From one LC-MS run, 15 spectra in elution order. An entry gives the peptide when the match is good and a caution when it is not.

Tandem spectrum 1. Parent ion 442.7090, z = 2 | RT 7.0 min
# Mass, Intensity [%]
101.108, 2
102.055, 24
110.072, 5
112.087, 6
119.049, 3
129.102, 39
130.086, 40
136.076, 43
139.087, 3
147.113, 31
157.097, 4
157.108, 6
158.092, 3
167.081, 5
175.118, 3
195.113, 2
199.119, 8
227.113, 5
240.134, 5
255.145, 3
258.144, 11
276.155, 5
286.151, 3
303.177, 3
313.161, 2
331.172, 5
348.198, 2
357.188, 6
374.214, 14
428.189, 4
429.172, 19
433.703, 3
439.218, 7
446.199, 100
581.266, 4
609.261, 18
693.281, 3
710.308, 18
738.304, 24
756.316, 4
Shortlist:
1. RSSDYEK | 0.99
Matched intensity: 83%
Bonds covered: 4 of 6
Matched peaks:
101.11  imm(K)
102.06  imm(E)
112.09  imm(R-NH3)
129.10  y1-H2O
130.09  y1-NH3
136.08  imm(Y)
147.11  y1
227.11  b2-NH3
258.14  y2-H2O
276.16  y2
303.18  a3
313.16  b3-H2O
331.17  b3
428.19  b4-H2O
429.17  b4-NH3
433.70  precursor-H2O^2
439.22  y3
446.20  b4
581.27  a5
609.26  b5
710.31  a6
738.30  b6

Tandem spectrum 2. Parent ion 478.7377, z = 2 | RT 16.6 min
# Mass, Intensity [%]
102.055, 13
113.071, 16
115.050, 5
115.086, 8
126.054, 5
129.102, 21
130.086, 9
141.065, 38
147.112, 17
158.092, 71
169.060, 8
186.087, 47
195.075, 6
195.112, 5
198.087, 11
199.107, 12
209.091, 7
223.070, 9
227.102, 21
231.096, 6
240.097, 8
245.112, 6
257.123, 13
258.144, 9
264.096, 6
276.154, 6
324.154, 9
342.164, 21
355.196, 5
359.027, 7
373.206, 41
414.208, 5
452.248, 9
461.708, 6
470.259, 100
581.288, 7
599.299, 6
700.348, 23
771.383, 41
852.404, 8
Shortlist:
1. NAATEPPEK | 0.99
Matched intensity: 80%
Bonds covered: 7 of 8
Matched peaks:
102.06  imm(E)
129.10  y1-H2O
130.09  y1-NH3
147.11  y1
158.09  a2
169.06  b2-NH3
186.09  b2
195.11  internal-PP
199.11  internal-EP-CO
209.09  internal-EP-H2O
227.10  internal-EP
231.10  internal-TE
240.10  b3-NH3
257.12  b3
258.14  y2-H2O
276.15  y2
324.15  internal-EPP
342.16  y6-NH3^2
355.20  y3-H2O
373.21  y3
452.25  y4-H2O
470.26  y4
581.29  y5-H2O
599.30  y5
700.35  y6
771.38  y7

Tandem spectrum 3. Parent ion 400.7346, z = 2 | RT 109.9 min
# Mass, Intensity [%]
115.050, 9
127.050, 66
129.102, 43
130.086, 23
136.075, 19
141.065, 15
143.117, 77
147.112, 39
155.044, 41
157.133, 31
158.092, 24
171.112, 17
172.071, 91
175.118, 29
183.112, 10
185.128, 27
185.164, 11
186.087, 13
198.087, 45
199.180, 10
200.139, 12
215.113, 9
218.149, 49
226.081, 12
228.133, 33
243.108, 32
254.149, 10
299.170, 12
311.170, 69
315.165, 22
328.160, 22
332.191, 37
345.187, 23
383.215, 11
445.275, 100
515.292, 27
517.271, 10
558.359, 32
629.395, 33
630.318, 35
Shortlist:
1. GNAILNAK | 0.99
Matched intensity: 58%
Bonds covered: 6 of 7
Matched peaks:
129.10  y1-H2O
130.09  y1-NH3
147.11  y1
155.04  b2-NH3
157.13  internal-AI-CO
158.09  internal-NA-CO
172.07  b2
185.13  internal-AI
186.09  internal-NA
200.14  y2-H2O
215.11  a3
218.15  y2
226.08  b3-NH3
228.13  internal-LN
243.11  b3
299.17  internal-NAI
315.17  y3-NH3
332.19  y3
445.28  y4
558.36  y5
629.40  y6

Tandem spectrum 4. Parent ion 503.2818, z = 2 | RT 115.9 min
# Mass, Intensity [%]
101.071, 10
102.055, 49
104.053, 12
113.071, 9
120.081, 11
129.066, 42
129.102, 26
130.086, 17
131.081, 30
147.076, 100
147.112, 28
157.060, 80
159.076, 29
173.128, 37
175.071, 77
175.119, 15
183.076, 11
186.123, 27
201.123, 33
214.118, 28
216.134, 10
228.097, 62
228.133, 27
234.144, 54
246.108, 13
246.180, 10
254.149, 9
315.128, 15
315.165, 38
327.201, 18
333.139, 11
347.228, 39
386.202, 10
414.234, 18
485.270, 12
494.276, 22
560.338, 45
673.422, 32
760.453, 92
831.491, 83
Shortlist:
1. SSASINVLSK | 0.99
Matched intensity: 85%
Bonds covered: 7 of 9
Matched peaks:
129.10  y1-H2O
130.09  y1-NH3
131.08  internal-SA-CO
147.08  a2
147.11  y1
157.06  b2-H2O
159.08  internal-SA
173.13  internal-SI-CO
175.07  b2
186.12  internal-NV-CO
201.12  internal-SI
214.12  internal-NV
216.13  y2-H2O
228.10  b3-H2O
228.13  internal-IN
234.14  y2
246.11  b3
315.13  b4-H2O
315.17  internal-SIN
327.20  internal-INV
333.14  b4
347.23  y3
386.20  internal-ASIN
414.23  internal-SINV
494.28  precursor-H2O^2
560.34  y5
673.42  y6
760.45  y7
831.49  y8

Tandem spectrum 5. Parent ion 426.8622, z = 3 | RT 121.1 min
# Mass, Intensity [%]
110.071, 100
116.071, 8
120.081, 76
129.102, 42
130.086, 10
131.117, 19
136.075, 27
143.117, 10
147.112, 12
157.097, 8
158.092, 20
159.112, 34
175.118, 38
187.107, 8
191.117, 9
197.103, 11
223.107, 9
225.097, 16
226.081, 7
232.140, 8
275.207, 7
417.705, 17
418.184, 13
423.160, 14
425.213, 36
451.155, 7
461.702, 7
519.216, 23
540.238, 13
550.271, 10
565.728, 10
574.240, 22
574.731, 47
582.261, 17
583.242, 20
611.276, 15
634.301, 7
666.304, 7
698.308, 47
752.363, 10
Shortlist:
1. LQDSHSADSYR | 0.99
Matched intensity: 55%
Bonds covered: 9 of 10
Matched peaks:
110.07  imm(H)
136.08  imm(Y)
158.09  y1-NH3
175.12  y1
197.10  internal-SH-CO
225.10  internal-SH
418.18  y7^2
425.21  y3
461.70  y8^2
519.22  y9^2
540.24  y4
574.24  y10-H2O^2
574.73  y10-NH3^2
583.24  y10^2
611.28  y5
698.31  y6

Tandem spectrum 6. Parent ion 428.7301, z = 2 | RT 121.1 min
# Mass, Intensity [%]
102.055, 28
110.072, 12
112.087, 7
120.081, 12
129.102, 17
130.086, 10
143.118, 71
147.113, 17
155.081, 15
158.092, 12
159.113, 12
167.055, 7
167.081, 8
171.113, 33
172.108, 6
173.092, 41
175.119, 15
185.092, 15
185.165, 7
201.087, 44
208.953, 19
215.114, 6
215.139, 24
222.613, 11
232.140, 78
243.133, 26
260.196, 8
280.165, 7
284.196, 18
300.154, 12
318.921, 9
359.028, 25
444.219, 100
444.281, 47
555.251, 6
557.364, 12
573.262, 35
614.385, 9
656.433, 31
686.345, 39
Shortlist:
1. GLLEPDGR | 0.99
Matched intensity: 56%
Bonds covered: 5 of 7
Matched peaks:
102.06  imm(E)
112.09  imm(R-NH3)
143.12  a2
158.09  y1-NH3
171.11  b2
175.12  y1
215.11  y2-NH3
215.14  internal-LE-CO
222.61  y4^2
232.14  y2
243.13  internal-LE
284.20  b3
444.22  y4
555.25  y5-H2O
573.26  y5
686.35  y6
Likely co-fragmented peptide: AEVIPSIK (2+, m/z 428.76): y1 147.11, b2 201.09, y2 260.20, b3 300.15, y4 444.28, y5 557.36, y6 656.43

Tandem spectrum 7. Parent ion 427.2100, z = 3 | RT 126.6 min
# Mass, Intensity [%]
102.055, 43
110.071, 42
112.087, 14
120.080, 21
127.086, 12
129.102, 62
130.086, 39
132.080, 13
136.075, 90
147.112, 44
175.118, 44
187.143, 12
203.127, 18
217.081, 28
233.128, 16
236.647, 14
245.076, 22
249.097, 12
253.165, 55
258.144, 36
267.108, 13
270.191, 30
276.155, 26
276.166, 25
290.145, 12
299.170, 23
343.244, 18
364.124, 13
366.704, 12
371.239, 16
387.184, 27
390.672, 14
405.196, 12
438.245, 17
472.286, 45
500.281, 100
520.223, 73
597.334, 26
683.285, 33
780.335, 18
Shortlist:
1. LRTEPYDEEK | 0.99
Matched intensity: 76%
Bonds covered: 8 of 9
Matched peaks:
102.06  imm(E)
112.09  imm(R-NH3)
127.09  b2-NH3^2
129.10  y1-H2O
130.09  y1-NH3
136.08  imm(Y)
147.11  y1
217.08  internal-DE-CO
245.08  internal-DE
253.17  b2-NH3
258.14  y2-H2O
270.19  b2
276.16  y2
299.17  b5^2
343.24  a3
371.24  b3
387.18  y3-H2O
390.67  y6^2
405.20  y3
472.29  a4
500.28  b4
520.22  y4
597.33  b5
683.29  y5
780.34  y6

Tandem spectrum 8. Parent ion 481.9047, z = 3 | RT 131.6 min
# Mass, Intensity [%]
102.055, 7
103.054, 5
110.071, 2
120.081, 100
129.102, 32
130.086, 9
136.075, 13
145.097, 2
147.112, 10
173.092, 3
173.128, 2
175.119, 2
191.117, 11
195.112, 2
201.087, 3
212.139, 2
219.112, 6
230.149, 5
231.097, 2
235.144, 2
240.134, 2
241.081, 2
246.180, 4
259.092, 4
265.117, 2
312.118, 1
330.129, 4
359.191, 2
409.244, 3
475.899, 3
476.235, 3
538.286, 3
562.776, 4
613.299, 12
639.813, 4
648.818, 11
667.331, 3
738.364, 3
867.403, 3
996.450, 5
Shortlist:
1. FATKEEAEEYVK | 0.99
Matched intensity: 93%
Bonds covered: 11 of 11
Matched peaks:
102.06  imm(E)
120.08  imm(F)
129.10  y1-H2O
130.09  y1-NH3
136.08  imm(Y)
145.10  internal-AT-CO
147.11  y1
173.09  internal-AT
191.12  a2
201.09  internal-EA
212.14  internal-TK-H2O
219.11  b2
230.15  internal-TK
231.10  internal-EE-CO
241.08  internal-EE-H2O
246.18  y2
259.09  internal-EE
312.12  internal-EEA-H2O
330.13  internal-EEA
359.19  internal-TKE
409.24  y3
475.90  precursor-H2O^3
476.24  precursor-H2O^3 M+1
538.29  y4
562.78  y9^2
613.30  y10^2
639.81  y11-H2O^2
648.82  y11^2
667.33  y5
738.36  y6
867.40  y7
996.45  y8

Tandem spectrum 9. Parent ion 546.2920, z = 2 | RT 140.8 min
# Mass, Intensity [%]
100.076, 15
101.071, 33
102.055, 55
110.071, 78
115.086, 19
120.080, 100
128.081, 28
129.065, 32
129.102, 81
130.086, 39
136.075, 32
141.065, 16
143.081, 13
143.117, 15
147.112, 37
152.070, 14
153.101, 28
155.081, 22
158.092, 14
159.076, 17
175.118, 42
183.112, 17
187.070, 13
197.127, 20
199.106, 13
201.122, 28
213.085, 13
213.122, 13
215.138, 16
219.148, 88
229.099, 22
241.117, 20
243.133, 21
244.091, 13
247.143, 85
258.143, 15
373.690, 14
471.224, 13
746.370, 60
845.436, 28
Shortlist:
1. VFVPMLEEK | 0.90
Matched intensity: 50%
Bonds covered: 3 of 8
Matched peaks:
102.06  imm(E)
120.08  imm(F)
129.10  y1-H2O
130.09  y1-NH3
147.11  y1
219.15  a2
247.14  b2
258.14  y2-H2O
373.69  y6^2
471.22  internal-PMLE
746.37  y6
845.44  y7

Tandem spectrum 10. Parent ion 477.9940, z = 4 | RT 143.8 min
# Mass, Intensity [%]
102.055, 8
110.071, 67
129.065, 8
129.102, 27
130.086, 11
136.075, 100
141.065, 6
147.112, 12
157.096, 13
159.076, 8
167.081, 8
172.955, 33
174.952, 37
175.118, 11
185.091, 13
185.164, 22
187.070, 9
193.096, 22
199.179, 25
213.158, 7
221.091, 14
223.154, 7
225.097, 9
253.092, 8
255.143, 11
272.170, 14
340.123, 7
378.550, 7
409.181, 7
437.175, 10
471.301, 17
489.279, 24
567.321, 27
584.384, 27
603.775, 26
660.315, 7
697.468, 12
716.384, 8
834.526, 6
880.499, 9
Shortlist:
1. AGYGEPSNPSDHIIAKPR | 0.99
Matched intensity: 63%
Bonds covered: 9 of 17
Matched peaks:
102.06  imm(E)
110.07  imm(H)
129.07  b2
136.08  imm(Y)
157.10  internal-PS-CO
159.08  internal-GE-CO
167.08  internal-PS-H2O
175.12  y1
185.09  internal-PS
187.07  internal-GE
193.10  internal-GY-CO
221.09  internal-GY
225.10  internal-DH-CO
253.09  internal-DH
255.14  y2-NH3
272.17  y2
340.12  internal-SDH
378.55  y10^3
437.18  internal-PSDH
471.30  y4
567.32  y10^2
584.38  y5
697.47  y6
716.38  y13^2
834.53  y7

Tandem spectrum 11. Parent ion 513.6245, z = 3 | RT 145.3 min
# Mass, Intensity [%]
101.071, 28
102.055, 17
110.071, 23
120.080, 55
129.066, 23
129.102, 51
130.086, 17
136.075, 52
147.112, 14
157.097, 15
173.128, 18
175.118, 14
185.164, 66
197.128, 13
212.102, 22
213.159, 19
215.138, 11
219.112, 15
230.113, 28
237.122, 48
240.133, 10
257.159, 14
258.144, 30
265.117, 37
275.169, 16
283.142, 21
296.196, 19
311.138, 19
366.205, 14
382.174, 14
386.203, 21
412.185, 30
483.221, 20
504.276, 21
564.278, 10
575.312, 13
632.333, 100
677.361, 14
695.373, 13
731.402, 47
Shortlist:
1. VITYFAIVGATQQK | 0.99
Matched intensity: 91%
Bonds covered: 8 of 13
Matched peaks:
101.07  imm(Q)
120.08  imm(F)
129.07  internal-GA
129.10  y1-H2O
130.09  y1-NH3
136.08  imm(Y)
147.11  y1
157.10  internal-VG
185.16  a2
197.13  internal-IT-H2O
212.10  internal-TQ-H2O
213.16  b2
215.14  internal-IT
219.11  internal-FA
230.11  internal-TQ
237.12  internal-TY-CO
257.16  y2-H2O
258.14  y2-NH3
265.12  internal-TY
275.17  y2
283.14  internal-YF-CO
296.20  b3-H2O
311.14  internal-YF
366.21  y7^2
382.17  internal-YFA
386.20  y3-NH3
412.19  internal-TYF
483.22  internal-TYFA
504.28  y4
575.31  y5
632.33  y6
677.36  b6-H2O
695.37  b6
731.40  y7

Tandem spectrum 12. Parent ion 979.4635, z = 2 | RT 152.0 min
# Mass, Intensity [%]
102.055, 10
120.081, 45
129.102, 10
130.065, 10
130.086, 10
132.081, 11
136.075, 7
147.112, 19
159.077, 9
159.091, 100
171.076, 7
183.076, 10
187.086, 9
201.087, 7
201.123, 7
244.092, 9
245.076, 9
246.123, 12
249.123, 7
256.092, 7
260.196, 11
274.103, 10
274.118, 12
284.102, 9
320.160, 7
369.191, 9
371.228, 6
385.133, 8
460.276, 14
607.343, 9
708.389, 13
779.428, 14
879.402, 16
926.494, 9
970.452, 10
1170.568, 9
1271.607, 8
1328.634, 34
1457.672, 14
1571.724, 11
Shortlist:
1. ISWNEGTDEFATFAEIK | 0.99
Matched intensity: 89%
Bonds covered: 13 of 16
Matched peaks:
102.06  imm(E)
120.08  imm(F)
129.10  y1-H2O
130.09  y1-NH3
147.11  y1
159.08  internal-GT
159.09  imm(W)
183.08  internal-AE-H2O
201.09  internal-AE
201.12  b2
244.09  internal-NE
245.08  internal-DE
246.12  internal-SW-CO
249.12  internal-TF
256.09  internal-GTD-H2O
260.20  y2
274.10  internal-GTD
274.12  internal-SW
320.16  internal-FAT
369.19  b3-H2O
371.23  y3-H2O
460.28  y4
607.34  y5
708.39  y6
779.43  y7
879.40  y15^2
926.49  y8
970.45  precursor-H2O^2
1170.57  y10
1271.61  y11
1328.63  y12
1457.67  y13
1571.72  y14

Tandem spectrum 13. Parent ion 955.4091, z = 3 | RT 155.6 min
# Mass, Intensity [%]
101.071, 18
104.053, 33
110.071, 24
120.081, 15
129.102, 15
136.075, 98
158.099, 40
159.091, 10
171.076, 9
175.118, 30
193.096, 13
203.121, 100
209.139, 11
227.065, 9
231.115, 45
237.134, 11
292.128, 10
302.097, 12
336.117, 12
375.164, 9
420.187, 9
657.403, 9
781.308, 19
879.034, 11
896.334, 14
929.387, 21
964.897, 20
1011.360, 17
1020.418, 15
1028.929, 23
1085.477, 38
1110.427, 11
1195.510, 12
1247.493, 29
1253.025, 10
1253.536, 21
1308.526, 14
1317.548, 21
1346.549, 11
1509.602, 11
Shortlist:
1. MVEDGYLQAGYQYVHVDDC[Carbamidomethyl]WMER | 0.99
Matched intensity: 85%
Bonds covered: 15 of 22
Matched peaks:
101.07  imm(Q)
104.05  imm(M)
110.07  imm(H)
136.08  imm(Y)
159.09  imm(W)
175.12  y1
203.12  a2
209.14  internal-VH-CO
231.12  b2
237.13  internal-VH
292.13  internal-YQ
302.10  internal-EDG
336.12  internal-DGY
420.19  internal-QAGY
781.31  y5
896.33  y6
929.39  y14^2
964.90  y15^2
1011.36  y7
1020.42  y16-NH3^2
1028.93  y16^2
1085.48  y17^2
1110.43  y8
1195.51  y19^2
1247.49  y9
1253.03  y20^2
1253.54  y20^2 M+1
1308.53  y21-H2O^2
1317.55  y21^2
1346.55  y10
1509.60  y11

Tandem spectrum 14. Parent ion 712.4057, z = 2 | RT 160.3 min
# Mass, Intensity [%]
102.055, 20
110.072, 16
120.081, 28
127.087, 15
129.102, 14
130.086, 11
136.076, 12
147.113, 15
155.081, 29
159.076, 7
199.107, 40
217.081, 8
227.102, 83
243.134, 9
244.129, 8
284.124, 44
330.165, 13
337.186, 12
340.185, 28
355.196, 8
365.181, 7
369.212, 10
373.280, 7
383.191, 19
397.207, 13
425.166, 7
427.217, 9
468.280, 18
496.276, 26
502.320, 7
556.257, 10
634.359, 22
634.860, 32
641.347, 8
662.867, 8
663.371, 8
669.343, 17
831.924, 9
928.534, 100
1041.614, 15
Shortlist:
1. VGPEIPELSELLK | 0.99
Matched intensity: 61%
Bonds covered: 7 of 12
Matched peaks:
102.06  imm(E)
129.10  a2
130.09  y1-NH3
147.11  y1
284.12  internal-GPE
330.17  internal-ELS
340.19  internal-PEI
355.20  a4
365.18  b4-H2O
373.28  y3
383.19  b4
397.21  internal-GPEI
427.22  internal-PELS
468.28  a5
496.28  b5
502.32  y4
556.26  internal-PELSE
634.36  y11^2
634.86  y11^2 M+1
662.87  y12^2
663.37  y12^2 M+1
669.34  internal-PELSEL
928.53  y8
1041.61  y9

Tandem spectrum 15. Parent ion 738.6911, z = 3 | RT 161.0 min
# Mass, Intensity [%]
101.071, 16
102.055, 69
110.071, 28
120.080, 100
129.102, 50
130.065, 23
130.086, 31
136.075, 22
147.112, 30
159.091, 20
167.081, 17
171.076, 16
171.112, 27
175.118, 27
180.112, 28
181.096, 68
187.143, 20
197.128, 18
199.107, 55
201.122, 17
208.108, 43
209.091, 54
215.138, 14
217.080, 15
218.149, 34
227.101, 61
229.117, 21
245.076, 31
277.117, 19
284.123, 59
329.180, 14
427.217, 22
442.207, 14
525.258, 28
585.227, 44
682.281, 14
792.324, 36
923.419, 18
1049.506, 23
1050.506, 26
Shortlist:
1. QPPEGWDLIEPTLDEFEAK | 0.60
Matched peaks:
101.07  a1
102.06  imm(E)
120.08  imm(F)
129.10  y1-H2O
130.09  y1-NH3
147.11  y1
159.09  imm(W)
201.12  y2-NH3
208.11  b2-H2O
209.09  b2-NH3
218.15  y2
284.12  internal-PEG
329.18  y3-H2O
427.22  internal-PTLD
525.26  y9^2
585.23  internal-PEGWD
682.28  internal-PPEGWD
792.32  b7-H2O
923.42  b8
1049.51  y9
1050.51  y9 M+1

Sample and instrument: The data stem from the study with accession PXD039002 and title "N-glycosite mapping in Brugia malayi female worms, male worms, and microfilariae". Source species: Brugia malayi. Conditions of this sample: material: whole worms; time: adult male; treatment: PNGase F deglycosylation in 18O water; extract: total tryptic peptides (no enrichment). The protease here was trypsin. MS used: Q Exactive.